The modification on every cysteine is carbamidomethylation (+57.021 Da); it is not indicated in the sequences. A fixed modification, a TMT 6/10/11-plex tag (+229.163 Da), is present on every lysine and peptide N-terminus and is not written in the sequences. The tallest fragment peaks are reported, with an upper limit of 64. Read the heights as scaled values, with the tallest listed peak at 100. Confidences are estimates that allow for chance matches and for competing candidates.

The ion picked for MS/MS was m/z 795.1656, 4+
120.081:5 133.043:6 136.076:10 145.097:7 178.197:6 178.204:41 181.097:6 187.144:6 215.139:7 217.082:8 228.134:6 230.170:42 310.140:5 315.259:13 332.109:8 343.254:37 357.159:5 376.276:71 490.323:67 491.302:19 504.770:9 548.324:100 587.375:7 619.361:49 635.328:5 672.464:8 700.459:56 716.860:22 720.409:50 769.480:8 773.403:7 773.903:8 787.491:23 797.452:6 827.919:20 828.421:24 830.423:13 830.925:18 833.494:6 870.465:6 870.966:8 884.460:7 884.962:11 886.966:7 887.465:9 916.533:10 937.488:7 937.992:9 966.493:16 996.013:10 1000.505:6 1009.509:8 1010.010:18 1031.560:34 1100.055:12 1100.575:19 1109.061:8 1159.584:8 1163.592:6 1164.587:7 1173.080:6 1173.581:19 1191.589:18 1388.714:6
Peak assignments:
- 376.276: y1 +K
- 491.302: y2 +D
- 548.324: y3 +G
- 619.361: y4 +A
- 720.409: y5 +T
- 833.494: y6 +I
- 635.328: y10^2
- 716.860: y11^2 +Y
- 773.403: y12^2 +I
- 830.423: y13^2 +N
- 886.966: y14^2 +L
- 937.488: y15^2 +T
- 343.254: b1 +I
- 490.323: b2 +F
- 587.375: b3 +P
- 700.459: b4 +I
- 787.491: b5 +S
- 916.533: b6 +E
- 1031.560: b7 +D
- 1191.589: b8 +C
- 769.480: b5-H2O
- 1173.581: b8-H2O
- 315.259: a1
- 672.464: a4
- 1163.592: a8
- 187.144: int. LT-CO
- 215.139: int. LT
- 217.082: int. SE
- 228.134: int. LN
- 332.109: int. SED
- 120.081: immonium F
- 133.043: immonium C(cam)
- 136.076: immonium Y
- 230.170: tag ion
- 773.903: y12^2 13C
- 830.925: y13^2 13C
- 887.465: y14^2 13C
- 937.992: y15^2 13C
- 1164.587: a8 13C
First choice: IFPISEDCLTLNIYSPTEITAGDK plus a sodium ion in place of a proton (+21.982 Da), site not determined
ID confidence: 0.90
Other contenders: nothing close
Neutral mass: 3176.633 Da

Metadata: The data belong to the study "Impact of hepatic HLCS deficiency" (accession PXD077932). Organism: Mus musculus. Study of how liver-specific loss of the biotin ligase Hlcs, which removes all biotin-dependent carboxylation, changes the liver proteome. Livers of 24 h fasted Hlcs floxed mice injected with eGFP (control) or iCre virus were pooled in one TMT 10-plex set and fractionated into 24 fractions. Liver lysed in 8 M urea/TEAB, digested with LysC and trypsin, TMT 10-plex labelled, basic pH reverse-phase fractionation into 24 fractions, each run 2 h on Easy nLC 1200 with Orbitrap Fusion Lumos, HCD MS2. Enzyme: trypsin. Fragmentation: HCD; instrument: Orbitrap Fusion Lumos.